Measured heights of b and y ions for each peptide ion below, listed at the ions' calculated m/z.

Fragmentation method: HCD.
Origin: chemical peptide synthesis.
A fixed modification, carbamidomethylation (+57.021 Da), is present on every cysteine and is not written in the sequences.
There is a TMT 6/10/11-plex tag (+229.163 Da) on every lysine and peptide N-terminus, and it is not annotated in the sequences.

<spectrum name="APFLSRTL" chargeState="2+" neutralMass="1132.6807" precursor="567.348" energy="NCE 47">
<mzs>132.10 233.15 301.21 389.25 398.26 417.25 451.28 476.28 501.80 545.33 589.37 658.41 736.44 745.44 833.49</mzs>
<intensities>8 11 100 6 18 2 5 11 2 76 7 20 8 7 20</intensities>
<assignment>"y1" "y2" "b1" "y3" "b2" "y7²⁺" "b6²⁺" "y4" "b7²⁺" "b3" "y5" "b4" "y6" "b5" "y7"</assignment>
</spectrum>

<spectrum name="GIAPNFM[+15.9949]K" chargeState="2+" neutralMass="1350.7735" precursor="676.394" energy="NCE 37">
<mzs>287.19 376.28 400.28 441.24 471.31 523.31 568.37 670.38 682.41 829.48 881.48 952.51 976.51</mzs>
<intensities>51 36 91 3 100 4 3 3 18 11 10 3 2</intensities>
<assignment>"b1" "y1" "b2" "y5²⁺" "b3" "y2" "b4" "y3" "b5" "b6" "y5" "y6" "b7"</assignment>
</spectrum>

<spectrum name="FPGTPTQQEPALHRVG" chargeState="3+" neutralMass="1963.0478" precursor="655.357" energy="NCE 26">
<mzs>234.64 291.18 331.21 375.22 377.24 439.75 468.27 503.78 531.31 567.80 581.35 632.36 652.39 666.85 749.44 794.42 817.43 830.46 878.48 958.52 1006.54 1086.58 1134.60 1215.62 1235.65</mzs>
<intensities>2 2 10 52 16 3 14 6 4 5 7 76 6 19 100 7 7 19 19 16 15 4 4 12 1</intensities>
<assignment>"y4²⁺" "y5²⁺" "y3" "y7²⁺" "b1" "y8²⁺" "y4" "y9²⁺" "b3" "y10²⁺" "y5" "b4" "y6" "y12²⁺" "y7" "y15²⁺" "b13²⁺" "b6" "y8" "b7" "y9" "b8" "y10" "b9" "y11"</assignment>
</spectrum>

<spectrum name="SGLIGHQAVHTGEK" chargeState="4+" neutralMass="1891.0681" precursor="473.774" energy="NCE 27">
<mzs>332.20 374.22 376.28 397.74 400.73 410.57 412.56 431.57 444.25 461.77 463.26 469.26 485.78 487.31 497.29 505.32 506.27 546.82 549.81 562.34 600.39 615.35 618.34 646.85 657.41 663.39</mzs>
<intensities>7 2 13 8 4 12 9 11 10 10 11 100 6 19 15 9 5 15 10 21 4 7 4 9 12 10</intensities>
<assignment>"y4²⁺" "b2" "y1" "b6²⁺" "y5²⁺" "b10³⁺" "y9³⁺" "y10³⁺" "b11³⁺" "b7²⁺" "b12³⁺" "y11³⁺" "y7²⁺" "b3" "b8²⁺" "y2" "b13³⁺" "b9²⁺" "y8²⁺" "y3" "b4" "b10²⁺" "y9²⁺" "y10²⁺" "b5" "y4"</assignment>
</spectrum>

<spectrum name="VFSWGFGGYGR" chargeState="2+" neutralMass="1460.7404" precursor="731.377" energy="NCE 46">
<mzs>175.12 232.14 329.24 395.20 450.21 452.23 476.31 509.25 563.34 656.32 713.34 749.42 806.44 899.42 953.51 986.45 1010.53 1067.55 1133.52 1287.64</mzs>
<intensities>72 13 100 6 4 8 47 13 40 6 15 11 29 7 4 9 5 3 11 4</intensities>
<assignment>"y1" "y2" "b1" "y3" "y8²⁺" "y4" "b2" "y5" "b3" "y6" "y7" "b4" "b5" "y8" "b6" "y9" "b7" "b8" "y10" "b10"</assignment>
</spectrum>

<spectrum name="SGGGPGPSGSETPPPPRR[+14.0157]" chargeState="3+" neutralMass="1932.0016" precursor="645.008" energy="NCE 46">
<mzs>189.13 270.17 317.20 318.70 345.24 367.23 374.22 417.75 431.25 442.29 488.27 539.34 585.32 636.39 642.34 733.45 826.43 834.49 883.45 970.48 1099.52</mzs>
<intensities>58 15 8 25 1 14 6 2 22 5 97 16 8 19 100 12 8 2 5 4 5</intensities>
<assignment>"y1" "y4²⁺" "b1" "y5²⁺" "y2" "y6²⁺" "b2" "y7²⁺" "b3" "y3" "b4" "y4" "b5" "y5" "b6" "y6" "b8" "y7" "b9" "b10" "b11"</assignment>
</spectrum>

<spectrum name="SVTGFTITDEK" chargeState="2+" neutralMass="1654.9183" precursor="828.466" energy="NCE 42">
<mzs>317.20 376.28 416.27 505.32 517.32 574.34 620.35 721.41 822.46 834.48 935.52 1036.59 1139.61 1151.61 1240.66</mzs>
<intensities>100 42 43 64 28 37 13 46 25 6 11 2 3 7 2</intensities>
<assignment>"b1" "y1" "b2" "y2" "b3" "b4" "y3" "b5" "b6" "y5" "y6" "b8" "y8" "b9" "y9"</assignment>
</spectrum>

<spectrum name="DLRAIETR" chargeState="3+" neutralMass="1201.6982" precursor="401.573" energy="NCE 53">
<mzs>175.12 276.17 307.69 343.21 345.20 405.21 458.28 518.29 589.33</mzs>
<intensities>60 32 23 3 100 9 11 4 7</intensities>
<assignment>"y1" "y2" "b3²⁺" "b4²⁺" "b1" "y3" "b2" "y4" "y5"</assignment>
</spectrum>

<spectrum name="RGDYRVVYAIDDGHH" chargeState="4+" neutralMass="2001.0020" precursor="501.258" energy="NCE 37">
<mzs>156.08 279.66 293.14 293.17 326.19 350.16 359.21 386.27 413.57 437.25 439.25 465.18 474.94 488.78 513.28 538.31 551.62 558.32 570.63 580.21 616.32 619.85 655.36 711.91 769.42 826.93 855.44</mzs>
<intensities>100 9 2 2 1 5 5 5 6 12 4 5 2 3 15 7 10 13 4 9 6 17 25 3 11 15 24</intensities>
<assignment>"y1" "b3²⁺" "y2" "b5³⁺" "b6³⁺" "y3" "b7³⁺" "b1" "b8³⁺" "b9³⁺" "b5²⁺" "y4" "b10³⁺" "b6²⁺" "b11³⁺" "b7²⁺" "b12³⁺" "b3" "b13³⁺" "y5" "b14³⁺" "b8²⁺" "b9²⁺" "b10²⁺" "b11²⁺" "b12²⁺" "b13²⁺"</assignment>
</spectrum>

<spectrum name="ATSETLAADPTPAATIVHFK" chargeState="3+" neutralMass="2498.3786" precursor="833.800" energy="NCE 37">
<mzs>301.21 330.71 376.28 380.24 402.26 436.78 487.31 489.29 522.82 523.34 558.34 606.87 618.33 657.39 660.40 705.92 719.38 759.47 832.46 834.47 872.56 903.50 973.60 974.54 1044.64 1062.56 1089.56 1115.68 1186.62 1212.73 1287.66 1313.78 1410.83</mzs>
<intensities>10 23 62 7 9 2 7 7 5 76 2 27 26 3 93 4 61 51 47 76 16 44 18 31 11 2 100 6 2 28 16 3 5</intensities>
<assignment>"b1" "y3²⁺" "y1" "y4²⁺" "b2" "y5²⁺" "y6²⁺" "b3" "y7²⁺" "y2" "y8²⁺" "y9²⁺" "b4" "y10²⁺" "y3" "y11²⁺" "b5" "y4" "b6" "y14²⁺" "y5" "b7" "y6" "b8" "y7" "b19²⁺" "b9" "y8" "b10" "y9" "b11" "y10" "y11"</assignment>
</spectrum>

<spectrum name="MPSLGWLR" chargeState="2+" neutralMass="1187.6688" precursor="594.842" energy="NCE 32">
<mzs>175.12 288.20 361.21 414.74 458.26 474.28 531.30 545.30 644.39 658.38 715.40 731.42 828.47 901.48 1014.56</mzs>
<intensities>48 3 85 3 2 1 3 5 3 10 33 3 100 28 15</intensities>
<assignment>"y1" "y2" "b1" "y7²⁺" "b2" "y3" "y4" "b3" "y5" "b4" "b5" "y6" "y7" "b6" "b7"</assignment>
</spectrum>